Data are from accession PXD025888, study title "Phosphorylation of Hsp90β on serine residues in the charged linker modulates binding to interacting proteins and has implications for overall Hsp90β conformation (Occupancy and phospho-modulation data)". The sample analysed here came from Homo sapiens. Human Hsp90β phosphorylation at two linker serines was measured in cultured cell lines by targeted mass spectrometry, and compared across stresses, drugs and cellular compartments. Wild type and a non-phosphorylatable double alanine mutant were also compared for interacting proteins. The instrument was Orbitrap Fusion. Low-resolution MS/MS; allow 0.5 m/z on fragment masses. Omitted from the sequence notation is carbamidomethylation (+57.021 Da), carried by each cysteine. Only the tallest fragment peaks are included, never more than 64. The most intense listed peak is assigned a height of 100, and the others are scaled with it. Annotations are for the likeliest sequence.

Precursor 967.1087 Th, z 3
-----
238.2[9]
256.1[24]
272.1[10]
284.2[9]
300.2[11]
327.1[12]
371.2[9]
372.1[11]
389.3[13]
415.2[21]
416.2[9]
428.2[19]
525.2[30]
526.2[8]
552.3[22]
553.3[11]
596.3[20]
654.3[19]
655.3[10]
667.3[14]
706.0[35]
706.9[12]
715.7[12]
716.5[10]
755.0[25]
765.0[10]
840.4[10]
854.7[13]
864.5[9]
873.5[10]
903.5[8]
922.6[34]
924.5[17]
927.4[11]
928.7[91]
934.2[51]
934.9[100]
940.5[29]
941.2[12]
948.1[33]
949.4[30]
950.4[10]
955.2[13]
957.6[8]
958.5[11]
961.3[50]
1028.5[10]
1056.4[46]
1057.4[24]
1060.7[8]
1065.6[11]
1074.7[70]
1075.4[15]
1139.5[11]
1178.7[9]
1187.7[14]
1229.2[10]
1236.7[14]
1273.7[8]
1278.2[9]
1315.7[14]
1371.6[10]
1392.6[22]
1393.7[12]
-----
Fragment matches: 238.2 y2-H2O; 256.1 y2; 327.1 y3; 428.2 y4; 525.2 b5; 526.2 b5 M+1; 596.3 b6; 654.3 y6; 655.3 y6 M+1; 840.4 b8; 922.6 y17++; 927.4 b9; 934.9 parent-H3PO4+++; 948.1 b18++; 961.3 parent-H2O+++; 1028.5 a10; 1056.4 b10; 1057.4 b10 M+1; 1074.7 b21-H3PO4++; 1187.7 b23-H3PO4++; 1236.7 b23++ or y23-H2O++; 1273.7 b25-H3PO4++; 1278.2 b24-H2O++
Sequences that fit:
#1 R(+10.01)GEGDAPFSEPGTTSTQR(+10.01)PSS(+79.97)PETATK(+8.01) (80%)
#2 R(+10.01)GEGDAPFSEPGTTSTQR(+10.01)PS(+79.97)SPETATK(+8.01) (10%)
The site of the modification is ambiguous.
Protein match: Serine/arginine repetitive matrix protein 2 (SRRM2, Q9UQ35)
Protein positions: 303-329